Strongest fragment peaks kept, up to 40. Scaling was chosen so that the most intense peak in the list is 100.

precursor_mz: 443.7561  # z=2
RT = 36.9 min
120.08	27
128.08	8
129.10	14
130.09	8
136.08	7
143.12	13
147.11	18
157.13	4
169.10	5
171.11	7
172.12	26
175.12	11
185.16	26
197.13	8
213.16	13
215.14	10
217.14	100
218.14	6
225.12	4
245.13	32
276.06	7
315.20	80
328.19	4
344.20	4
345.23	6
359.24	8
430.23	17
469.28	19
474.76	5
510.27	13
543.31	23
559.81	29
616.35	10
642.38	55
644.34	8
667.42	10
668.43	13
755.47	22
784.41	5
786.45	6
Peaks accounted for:
129.10 y1-H2O
130.09 y1-NH3
147.11 y1
169.10 internal PA
185.16 internal LV-CO
213.16 internal LV
217.14 a2
245.13 b2
315.20 y3
328.19 internal VID
344.20 b3
430.23 y4
543.31 y5
642.38 y6
755.47 y7
First choice: MLVIDPAK 99%
Mods: none
Chemical formula: C40H71N9O11S
Theoretical neutral mass: 885.4994 Da
Precursor error: -1.9 ppm
Explained intensity: 61%
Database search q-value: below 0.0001
Order taken from the database: P6-A7

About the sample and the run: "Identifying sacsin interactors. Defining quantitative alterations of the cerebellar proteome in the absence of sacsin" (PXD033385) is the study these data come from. The study covers Homo sapiens and Mus musculus. The study asks what sacsin, the protein lost in the neurodegenerative ataxia ARSACS, does in neurons. Endogenous sacsin was immunoprecipitated from SH-SY5Y cells differentiated into neurons, with SACS knockout cells as the negative control, to find its interactors. Label-free proteomics compared cerebella of 5-month-old Sacs knockout and wild-type mice (3 each, each injected twice). Sample conditions: strain: C57BL/6; material: cerebellum; genotype: wild type; extract: whole tissue lysate (8 M urea); method: Orbitrap Exploris 480. The digest was prepared with trypsin. These are HCD spectra.